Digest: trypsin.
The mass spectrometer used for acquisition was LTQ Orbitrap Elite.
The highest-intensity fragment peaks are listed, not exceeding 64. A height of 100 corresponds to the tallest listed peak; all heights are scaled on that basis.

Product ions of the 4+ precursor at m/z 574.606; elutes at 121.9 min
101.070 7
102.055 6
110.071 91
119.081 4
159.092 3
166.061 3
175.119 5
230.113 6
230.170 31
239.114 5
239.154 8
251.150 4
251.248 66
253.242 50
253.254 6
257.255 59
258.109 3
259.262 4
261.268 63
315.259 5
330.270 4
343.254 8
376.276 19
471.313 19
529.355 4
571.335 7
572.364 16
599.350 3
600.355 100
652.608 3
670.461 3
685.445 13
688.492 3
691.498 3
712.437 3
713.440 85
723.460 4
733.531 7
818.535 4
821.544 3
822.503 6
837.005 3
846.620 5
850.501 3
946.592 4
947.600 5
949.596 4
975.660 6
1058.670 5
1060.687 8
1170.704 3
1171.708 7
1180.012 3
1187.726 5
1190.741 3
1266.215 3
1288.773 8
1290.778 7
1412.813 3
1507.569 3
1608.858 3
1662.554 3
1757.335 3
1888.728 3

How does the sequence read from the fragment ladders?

The neutral mass calculated from the precursor m/z 574.606 and charge 4+ is 2294.395 Da.

From a start of water plus a proton (19.018), the y ions read from the C-terminal end:
y1 376.276: +357.258 = K(+229.16)
y2 733.531: +357.255 = K(+229.16)
y3 846.620: +113.089 = L/I
y4 975.660: +129.040 = E
From the last y ion to the intact peptide (MH+): 1319.74 = a stretch that the mass alone does not identify

b-ion ladder, read starting at the N-terminus, from a single proton (1.007):
b1 343.254: +342.247 = L/I with the terminal +229.16
b2 471.313: +128.059 = Q
b3 600.355: +129.042 = E
b4 713.440: +113.085 = L/I
b5 850.501: +137.061 = H

Between the cleavages of b 850.501 and y 975.660, by the precursor mass: 470.25 = a stretch that the mass alone does not identify

From these steps alone: (+229.16)-LQELH{470.25}ELK(+229.16)K(+229.16). L stands for leucine or isoleucine, which have the same mass.

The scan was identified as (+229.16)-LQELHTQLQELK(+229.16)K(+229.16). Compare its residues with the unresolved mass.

- TQLQ: calculated 470.249, observed 470.25
Peptide mass: 2294.393 Da (calculated).

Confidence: 0.99
Peak identities:
- 600.355: b(3)
- 110.071: imm(H)
- 713.440: b(4)
- 230.170: tag ion
- 471.313: b(2)
- 376.276: y(1)
- 572.364: a(3)
- 685.445: a(4)
- 343.254: b(1)
- 101.070: imm(Q)
- 733.531: y(2)
- 975.660: y(4)
- 822.503: a(5)
- 102.055: imm(E)
- 230.113: internal TQ
- 846.620: y(3)
- 315.259: a(1)
- 239.114: internal HT
- 251.150: internal LH
- 723.460: y(8)(2+)
- 850.501: b(5)
- 258.109: internal QE